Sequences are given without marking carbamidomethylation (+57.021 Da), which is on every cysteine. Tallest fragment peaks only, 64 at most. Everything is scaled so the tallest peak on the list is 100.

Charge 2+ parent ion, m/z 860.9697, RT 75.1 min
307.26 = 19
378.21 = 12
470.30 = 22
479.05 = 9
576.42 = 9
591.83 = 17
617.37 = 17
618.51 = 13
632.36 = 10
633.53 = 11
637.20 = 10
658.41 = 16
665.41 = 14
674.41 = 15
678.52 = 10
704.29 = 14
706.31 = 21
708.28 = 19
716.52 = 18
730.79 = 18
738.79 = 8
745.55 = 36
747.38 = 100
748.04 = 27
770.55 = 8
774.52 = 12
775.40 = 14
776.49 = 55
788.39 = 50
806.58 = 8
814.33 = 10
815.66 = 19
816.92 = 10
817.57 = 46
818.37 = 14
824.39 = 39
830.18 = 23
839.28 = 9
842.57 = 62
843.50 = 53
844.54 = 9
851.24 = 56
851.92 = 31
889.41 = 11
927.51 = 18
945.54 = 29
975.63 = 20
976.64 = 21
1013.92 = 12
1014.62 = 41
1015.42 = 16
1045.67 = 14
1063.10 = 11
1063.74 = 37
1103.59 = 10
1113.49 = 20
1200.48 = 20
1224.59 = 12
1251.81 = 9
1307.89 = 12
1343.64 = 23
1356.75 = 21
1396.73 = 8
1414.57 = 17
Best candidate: LFIFHSSLPTAEAPGK(+6.02), very strong
Chemical formula: C75[13C]6H123N19O22
Theoretical neutral mass: 1719.9291 Da
Precursor error: -2.5 ppm
Cleavages seen: 8 of 15
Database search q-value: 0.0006
From protein: SEC24 homolog D, COPII coat complex component (Sec24d, Q6NXL1)
Residues: 577-592
Protein's organism: Mus musculus
Order not fixed by the main ion series: L1-I3, P9-E12, P14-K16
Fragment assignments: 776.49: y8, 1063.74: y11, 745.55: b6, 851.92: parent-H2O++, 945.54: b8, 1343.64: b12, 976.64: y10, 1200.48: y12, 307.26: y3, 927.51: b8-H2O, 658.41: b5, 674.41: y13++, 1045.67: y11-H2O, 378.21: y4, 889.41: y9, 814.33: b7-H2O, 1396.73: b13-H2O

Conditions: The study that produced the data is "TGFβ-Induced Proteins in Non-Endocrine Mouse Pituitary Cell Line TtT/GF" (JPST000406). The sample was taken from Mus musculus. The protein sample was treated with trypsin for digestion. Spectra were acquired on LTQ Orbitrap. Fragments were measured at unit resolution, so match them within 0.5 m/z.